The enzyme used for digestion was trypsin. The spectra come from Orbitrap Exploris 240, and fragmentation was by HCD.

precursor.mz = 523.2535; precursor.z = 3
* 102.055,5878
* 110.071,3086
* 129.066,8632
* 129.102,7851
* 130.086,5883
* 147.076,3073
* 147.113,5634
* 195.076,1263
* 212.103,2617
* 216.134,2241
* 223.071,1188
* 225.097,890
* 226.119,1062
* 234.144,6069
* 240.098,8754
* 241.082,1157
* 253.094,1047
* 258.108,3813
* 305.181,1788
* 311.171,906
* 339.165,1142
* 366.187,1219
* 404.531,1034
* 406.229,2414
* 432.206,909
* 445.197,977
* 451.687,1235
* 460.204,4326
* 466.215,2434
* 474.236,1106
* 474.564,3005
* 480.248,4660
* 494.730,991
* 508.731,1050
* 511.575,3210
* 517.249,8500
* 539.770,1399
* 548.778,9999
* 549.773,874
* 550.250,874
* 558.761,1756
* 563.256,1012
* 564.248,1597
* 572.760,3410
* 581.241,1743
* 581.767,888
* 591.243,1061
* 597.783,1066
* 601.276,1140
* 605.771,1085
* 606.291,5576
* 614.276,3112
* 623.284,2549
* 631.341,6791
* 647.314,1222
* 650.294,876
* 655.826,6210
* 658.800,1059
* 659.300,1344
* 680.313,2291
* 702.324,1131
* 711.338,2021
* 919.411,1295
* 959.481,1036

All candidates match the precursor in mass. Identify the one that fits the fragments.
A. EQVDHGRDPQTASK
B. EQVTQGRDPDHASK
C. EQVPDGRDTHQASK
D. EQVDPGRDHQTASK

A, which is EQVDHGRDPQTASK.

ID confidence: 0.99
Fragment annotation:
548.778  y10 2+
240.098  b2-H2O
517.249  prec-H2O 3+
129.102  y1-H2O
631.341  y6
655.826  y12 2+
234.144  y2
130.086  y1-NH3
102.055  a1
147.113  y1
606.291  y11 2+
480.248  y9 2+
460.204  b8-H2O 2+
258.108  b2
572.760  b10-H2O 2+
110.071  imm. H
623.284  b11-H2O 2+
466.215  internal DHGR
406.229  y4
216.134  y2-H2O
305.181  y3
539.770  y10-H2O 2+
659.300  b12-NH3 2+
647.314  y12-NH3 2+
241.082  b2-NH3
339.165  b3-H2O
702.324  b13-H2O 2+
597.783  y11-NH3 2+
226.119  internal PQ
658.800  b12-H2O 2+
508.731  b9-H2O 2+
253.094  internal DH
959.481  y9
404.531  y11 3+
225.097  internal DH-CO
581.767  b10 2+